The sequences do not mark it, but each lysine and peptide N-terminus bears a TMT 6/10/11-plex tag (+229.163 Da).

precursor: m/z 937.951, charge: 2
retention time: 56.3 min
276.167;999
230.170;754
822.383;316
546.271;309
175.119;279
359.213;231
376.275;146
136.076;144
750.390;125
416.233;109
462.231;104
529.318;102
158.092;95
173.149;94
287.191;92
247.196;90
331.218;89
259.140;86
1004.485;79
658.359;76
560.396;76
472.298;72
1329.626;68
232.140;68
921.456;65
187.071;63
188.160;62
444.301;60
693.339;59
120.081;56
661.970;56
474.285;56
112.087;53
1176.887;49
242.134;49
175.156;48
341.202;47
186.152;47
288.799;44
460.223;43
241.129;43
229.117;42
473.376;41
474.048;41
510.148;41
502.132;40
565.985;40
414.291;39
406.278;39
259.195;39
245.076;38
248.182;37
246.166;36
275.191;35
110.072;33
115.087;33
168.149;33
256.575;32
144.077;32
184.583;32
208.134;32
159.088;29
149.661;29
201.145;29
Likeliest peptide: GSGDFEVTYLDADTR (confidence 0.99)
Elemental formula: C78[13C]4H124N19[15N]O30; Bonds covered: 8 of 14; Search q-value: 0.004; Organism: Pisum sativum
Fragment assignments:
Imm-R-NH3 112.09
Imm-F 120.08
Imm-Y 136.08
y1-NH3 158.09
y1 175.12
internal DA 187.07
internal EV 229.12
cleaved tag 230.17
y2-NH3 259.14
a1 259.20
y2 276.17
b1 287.19
y4 462.23
b4 546.27
b5 693.34
b6 822.38
b7 921.46
b8-H2O 1004.49
y11 1329.63

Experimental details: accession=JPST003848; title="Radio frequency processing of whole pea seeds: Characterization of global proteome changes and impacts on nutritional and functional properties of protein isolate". The sample analysed here came from Lathyrus oleraceus subsp. oleraceus. Sample details: material: seed protein isolate. The proteins were cleaved with trypsin. Fragmentation by HCD; spectra measured on Q Exactive.